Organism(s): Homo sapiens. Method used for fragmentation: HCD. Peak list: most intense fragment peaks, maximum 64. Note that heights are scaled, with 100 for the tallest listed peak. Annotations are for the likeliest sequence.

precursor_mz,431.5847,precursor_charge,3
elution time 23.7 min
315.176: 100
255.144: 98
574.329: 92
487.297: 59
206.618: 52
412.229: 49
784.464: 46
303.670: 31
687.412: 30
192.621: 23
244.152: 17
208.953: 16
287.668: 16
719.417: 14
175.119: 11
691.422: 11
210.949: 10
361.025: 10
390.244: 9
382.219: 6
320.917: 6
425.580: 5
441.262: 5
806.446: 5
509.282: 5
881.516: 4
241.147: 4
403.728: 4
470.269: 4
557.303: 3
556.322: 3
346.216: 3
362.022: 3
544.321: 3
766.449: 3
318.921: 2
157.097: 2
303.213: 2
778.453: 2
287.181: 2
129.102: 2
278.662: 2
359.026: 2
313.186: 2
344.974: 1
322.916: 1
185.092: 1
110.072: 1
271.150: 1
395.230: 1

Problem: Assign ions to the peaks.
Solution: 157.097 = internal SP-CO, 175.119 = y(1), 185.092 = internal SP, 206.618 = b(4)++, 244.152 = y(4)++, 255.144 = b(5)++, 278.662 = y(5)-H2O++, 287.181 = a(3), 287.668 = y(5)++, 303.213 = y(2), 303.670 = b(6)++, 313.186 = internal PSK, 315.176 = b(3), 390.244 = y(3), 395.230 = internal PPIS, 403.728 = b(8)++, 412.229 = b(4), 425.580 = parent-H2O+++, 441.262 = y(8)++, 470.269 = y(4)-NH3, 487.297 = y(4), 509.282 = b(5), 556.322 = y(5)-H2O, 557.303 = y(5)-NH3, 574.329 = y(5), 687.412 = y(6), 691.422 = a(7), 719.417 = b(7), 766.449 = y(7)-H2O, 778.453 = a(8), 784.464 = y(7), 806.446 = b(8), 881.516 = y(8)

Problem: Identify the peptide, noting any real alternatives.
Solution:
1. RTGPPPISPSKR, probability 0.99

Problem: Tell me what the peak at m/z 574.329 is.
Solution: Ion: y(5). m/z: 574.329. Corresponds to the last 5 residues (SPSKR), charge 1+.

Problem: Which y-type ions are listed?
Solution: y1, y2, y3, y4, y5, y6, y7 and y8.